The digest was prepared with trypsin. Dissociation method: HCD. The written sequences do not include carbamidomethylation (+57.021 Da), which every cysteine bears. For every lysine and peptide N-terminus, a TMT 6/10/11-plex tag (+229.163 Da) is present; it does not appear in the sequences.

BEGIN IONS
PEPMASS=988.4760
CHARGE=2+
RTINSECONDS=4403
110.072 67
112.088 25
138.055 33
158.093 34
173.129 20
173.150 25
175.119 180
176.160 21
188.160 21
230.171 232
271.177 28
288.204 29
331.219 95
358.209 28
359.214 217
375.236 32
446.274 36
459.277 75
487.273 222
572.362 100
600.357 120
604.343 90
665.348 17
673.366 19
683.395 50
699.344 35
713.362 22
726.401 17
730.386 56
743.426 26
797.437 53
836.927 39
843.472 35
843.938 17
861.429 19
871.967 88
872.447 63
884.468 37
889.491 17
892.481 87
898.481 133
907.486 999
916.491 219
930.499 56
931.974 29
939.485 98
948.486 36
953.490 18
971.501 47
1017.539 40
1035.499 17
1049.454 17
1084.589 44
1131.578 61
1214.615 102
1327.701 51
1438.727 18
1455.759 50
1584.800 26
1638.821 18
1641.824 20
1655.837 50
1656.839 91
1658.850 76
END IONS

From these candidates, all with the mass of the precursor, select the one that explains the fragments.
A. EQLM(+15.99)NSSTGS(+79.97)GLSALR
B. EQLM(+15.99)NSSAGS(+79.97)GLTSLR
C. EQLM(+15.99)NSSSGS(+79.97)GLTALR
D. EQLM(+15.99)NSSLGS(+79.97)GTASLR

Choice D, EQLM(+15.99)NSSLGS(+79.97)GTASLR. Matches (b and y ions) = 8 for A, 8 for B, 7 for C and 10 for D.

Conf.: confident
Matched peaks: 112.088 -> imm(R-NH3) | 158.093 -> y1-NH3 | 175.119 -> y1 | 230.171 -> tag ion | 271.177 -> y2-NH3 | 288.204 -> y2 | 331.219 -> a1 | 358.209 -> y3-NH3 | 359.214 -> b1 | 375.236 -> y3 | 446.274 -> y4 | 459.277 -> a2 | 487.273 -> b2 | 572.362 -> a3 | 600.357 -> b3 | 604.343 -> y6 | 673.366 -> y7-H3PO4 | 683.395 -> b4-CH4SO | 730.386 -> y8-H3PO4 | 797.437 -> b5-CH4SO | 843.472 -> y9-H3PO4 | 861.429 -> b5 | 884.468 -> b6-CH4SO | 930.499 -> y10-H3PO4 | 939.485 -> precursor-H3PO4++ | 971.501 -> b7-CH4SO | 1017.539 -> y11-H3PO4 | 1035.499 -> b7 | 1084.589 -> b8-CH4SO | 1131.578 -> y12-H3PO4